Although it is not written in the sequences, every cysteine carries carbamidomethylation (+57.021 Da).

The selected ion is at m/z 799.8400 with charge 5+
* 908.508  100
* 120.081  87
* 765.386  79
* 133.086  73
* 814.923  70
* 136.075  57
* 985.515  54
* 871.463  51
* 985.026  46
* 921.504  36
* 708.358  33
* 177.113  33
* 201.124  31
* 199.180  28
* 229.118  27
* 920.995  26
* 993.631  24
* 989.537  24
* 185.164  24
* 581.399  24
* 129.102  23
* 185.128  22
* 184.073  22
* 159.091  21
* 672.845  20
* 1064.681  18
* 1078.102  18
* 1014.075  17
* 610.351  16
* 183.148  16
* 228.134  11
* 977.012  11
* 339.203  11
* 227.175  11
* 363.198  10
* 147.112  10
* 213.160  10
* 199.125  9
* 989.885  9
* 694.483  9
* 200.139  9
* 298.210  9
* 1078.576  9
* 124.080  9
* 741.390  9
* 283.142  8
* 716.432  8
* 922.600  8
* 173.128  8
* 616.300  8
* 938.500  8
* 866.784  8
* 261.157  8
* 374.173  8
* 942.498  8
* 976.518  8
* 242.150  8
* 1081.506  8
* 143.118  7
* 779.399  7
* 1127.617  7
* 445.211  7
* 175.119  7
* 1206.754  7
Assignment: IVKHAFEIIHLLTGENPLQ[Deamidated]VLVNAIINSGPREDSTR
Match confidence: 60%
Not ruled out: IVKHAFEIIHLLTGEN[Deamidated]PLQVLVNAIINSGPREDSTR - 25%; something else - 15%
Same sequence; the site is what is uncertain.
Protein: Small ribosomal subunit protein uS7 (RPS5, P46782)
Location: 92-127
Precursor neutral mass: 3994.164 Da
Peak identities for the leading candidate:
  120.081 imm(F)
  175.119 y1
  185.128 internal AI
  185.164 a2
  199.180 internal II-CO
  200.139 internal IN-CO
  201.124 internal Q[Deamidated]V-CO
  213.160 b2
  227.175 internal II
  228.134 internal IN
  229.118 internal Q[Deamidated]V
  298.210 internal AII
  363.198 y3
  616.300 y11^2
  672.845 y12^2
  708.358 y13^2
  765.386 y14^2
  814.923 y15^2
  871.463 y16^2
  908.508 b16^2
  920.995 y17^2
  921.504 y17^2 M+1
  976.518 y18-H2O^2
  977.012 y18-NH3^2
  985.515 y18^2
  1078.102 b19^2
  1127.617 b20^2

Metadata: The sample derives from Homo sapiens. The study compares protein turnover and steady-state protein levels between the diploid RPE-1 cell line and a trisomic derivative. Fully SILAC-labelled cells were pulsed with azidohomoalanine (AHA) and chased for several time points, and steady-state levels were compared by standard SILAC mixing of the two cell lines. Sample details: material: cells. For digestion, trypsin was used. Peptide fragmentation: HCD.